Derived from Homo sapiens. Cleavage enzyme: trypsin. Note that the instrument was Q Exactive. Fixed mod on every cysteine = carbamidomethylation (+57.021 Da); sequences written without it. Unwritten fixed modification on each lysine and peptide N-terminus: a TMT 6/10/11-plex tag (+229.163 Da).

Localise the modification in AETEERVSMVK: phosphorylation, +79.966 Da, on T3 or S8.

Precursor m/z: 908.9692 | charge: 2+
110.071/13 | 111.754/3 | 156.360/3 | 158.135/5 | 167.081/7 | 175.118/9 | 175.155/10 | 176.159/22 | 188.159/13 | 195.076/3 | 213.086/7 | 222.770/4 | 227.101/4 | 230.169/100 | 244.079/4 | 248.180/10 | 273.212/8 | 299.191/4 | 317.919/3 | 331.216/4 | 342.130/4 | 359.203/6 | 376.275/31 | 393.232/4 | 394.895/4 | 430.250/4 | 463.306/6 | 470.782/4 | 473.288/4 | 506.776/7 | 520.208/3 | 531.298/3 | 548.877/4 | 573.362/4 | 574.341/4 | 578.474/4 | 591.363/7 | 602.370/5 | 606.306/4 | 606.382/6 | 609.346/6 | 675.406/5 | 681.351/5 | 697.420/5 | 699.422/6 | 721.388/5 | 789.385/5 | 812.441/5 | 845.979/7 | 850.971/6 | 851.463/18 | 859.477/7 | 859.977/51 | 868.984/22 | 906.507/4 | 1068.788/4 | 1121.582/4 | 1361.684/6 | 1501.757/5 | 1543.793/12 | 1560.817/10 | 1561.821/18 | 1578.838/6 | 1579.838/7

The modification is placed on S8, which gives AETEERVS[Phospho]MVK. Localization to S8 is in line with b3 at 531.298 and b5 at 789.385; localization to T3 is not.

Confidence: confident
Fragment matches: 230.169 cleaved tag | 273.212 a1 | 376.275 y1 | 430.250 b2 | 531.298 b3 | 606.382 y3 | 675.406 y4-H3PO4 | 789.385 b5 | 859.977 precursor-H3PO4++